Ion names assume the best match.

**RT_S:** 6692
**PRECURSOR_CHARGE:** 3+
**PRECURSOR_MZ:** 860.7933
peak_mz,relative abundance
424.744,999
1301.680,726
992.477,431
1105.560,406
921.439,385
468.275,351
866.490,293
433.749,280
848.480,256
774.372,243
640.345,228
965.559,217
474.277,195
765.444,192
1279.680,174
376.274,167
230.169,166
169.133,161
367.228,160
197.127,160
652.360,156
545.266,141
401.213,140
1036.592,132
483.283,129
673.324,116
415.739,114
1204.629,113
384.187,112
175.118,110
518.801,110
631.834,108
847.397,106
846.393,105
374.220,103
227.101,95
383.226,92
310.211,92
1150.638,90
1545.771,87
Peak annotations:
y1 +R 175.118
y3 +PE 401.213
y5 +GS 545.266
y6 +Q 673.324
y7 +T 774.372
y8 +F 921.439
y9 +A 992.477
y10 +L 1105.560
y11 +V 1204.629
y12 +P 1301.680
b1 +[TMT6plex]-H 367.228
b2 +T 468.275
b4 +PS 652.360
b5 +L 765.444
b5 2+ 383.226
b6 +T 866.490
b6 2+ 433.749
b7 +V 965.559
b7 2+ 483.283
b8 +A 1036.592
b8 2+ 518.801
b9 +N 1150.638
b10 +E 1279.680
b10 2+ 640.345
y3-NH3 384.187
b5-H2O 2+ 374.220
b6-H2O 848.480
b6-H2O 2+ 424.744
b7-H2O 2+ 474.277
b10-NH3 2+ 631.834
internal PV-CO 169.133
internal PV 197.127
internal EP 227.101
internal PVL 310.211
cleaved tag 230.169
Peptide: [TMT6plex]-HTPSLTVANEPVLAFTQGSPER (prob. 0.99)
Mods: a TMT 6/10/11-plex tag on the N-terminus | Theoretical neutral mass: 2579.3547 Da | Precursor error: +1.3 ppm | Share of listed intensity explained: 93% | Source protein: Multifunctional fusion protein (ALDH4A1, A0ABI7YPM2) | Position in protein: 26-47

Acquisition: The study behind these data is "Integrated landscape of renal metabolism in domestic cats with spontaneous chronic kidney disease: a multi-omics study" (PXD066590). Taxon: Felis catus. Digestion was done with trypsin. Note that the instrument was Orbitrap Fusion Lumos.